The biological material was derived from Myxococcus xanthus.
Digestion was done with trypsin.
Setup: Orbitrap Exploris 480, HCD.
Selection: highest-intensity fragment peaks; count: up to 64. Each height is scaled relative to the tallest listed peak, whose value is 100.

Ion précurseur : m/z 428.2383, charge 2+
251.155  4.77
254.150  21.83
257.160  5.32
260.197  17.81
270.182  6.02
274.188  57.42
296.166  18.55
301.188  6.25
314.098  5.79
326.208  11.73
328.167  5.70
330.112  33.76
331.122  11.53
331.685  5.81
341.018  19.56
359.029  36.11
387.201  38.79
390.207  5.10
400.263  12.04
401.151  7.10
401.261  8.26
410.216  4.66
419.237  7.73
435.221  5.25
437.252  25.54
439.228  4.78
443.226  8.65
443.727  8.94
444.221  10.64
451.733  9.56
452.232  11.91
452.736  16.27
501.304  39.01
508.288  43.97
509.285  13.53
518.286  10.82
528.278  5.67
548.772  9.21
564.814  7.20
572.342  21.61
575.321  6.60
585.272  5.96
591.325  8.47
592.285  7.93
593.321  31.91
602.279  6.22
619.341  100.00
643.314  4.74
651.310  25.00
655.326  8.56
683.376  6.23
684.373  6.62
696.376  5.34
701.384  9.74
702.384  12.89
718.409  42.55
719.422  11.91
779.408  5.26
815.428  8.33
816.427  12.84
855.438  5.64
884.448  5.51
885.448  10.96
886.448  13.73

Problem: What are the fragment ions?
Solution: 619.341 y(5), 718.409 y(6), 387.201 y(3)-H2O, 518.286 y(4), 701.384 y(6)-NH3, 419.237 p-H2O++

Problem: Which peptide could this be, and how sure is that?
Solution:
1. HVTLTER 0.95

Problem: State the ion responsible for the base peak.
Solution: You are looking at y(5) at m/z 619.341, which corresponds to the last 5 residues (TLTER), charge 1+.